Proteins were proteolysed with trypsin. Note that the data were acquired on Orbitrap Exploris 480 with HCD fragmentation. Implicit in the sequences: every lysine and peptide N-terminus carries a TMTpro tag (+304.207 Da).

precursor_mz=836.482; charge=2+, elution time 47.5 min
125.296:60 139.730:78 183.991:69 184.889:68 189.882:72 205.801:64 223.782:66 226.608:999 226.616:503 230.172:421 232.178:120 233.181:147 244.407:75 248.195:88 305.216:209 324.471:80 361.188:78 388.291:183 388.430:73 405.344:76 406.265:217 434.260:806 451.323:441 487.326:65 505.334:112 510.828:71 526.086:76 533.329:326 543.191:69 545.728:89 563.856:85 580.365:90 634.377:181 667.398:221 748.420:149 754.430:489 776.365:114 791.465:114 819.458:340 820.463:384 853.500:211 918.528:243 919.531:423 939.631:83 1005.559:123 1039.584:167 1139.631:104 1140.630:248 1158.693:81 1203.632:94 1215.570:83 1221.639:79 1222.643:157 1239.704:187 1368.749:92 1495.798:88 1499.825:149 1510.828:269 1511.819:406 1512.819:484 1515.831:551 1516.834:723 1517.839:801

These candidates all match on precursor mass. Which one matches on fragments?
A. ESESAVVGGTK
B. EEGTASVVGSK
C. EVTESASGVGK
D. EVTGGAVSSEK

Answer: D
For the b and y ions, the match counts are 3 for A, 3 for B, 6 for C and 14 for D.

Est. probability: 99%
Ion assignments: y1 at 451.323, y2 at 580.365, y3 at 667.398, y4 at 754.430, y5 at 853.500, y9 at 1139.631, b1 at 434.260, b2 at 533.329, b3 at 634.377, b5 at 748.420, b6 at 819.458, b7 at 918.528, b8 at 1005.559, b10 at 1221.639, b10-H2O at 1203.632, a1 at 406.265, a2 at 505.334, a6 at 791.465, intact tag at 305.216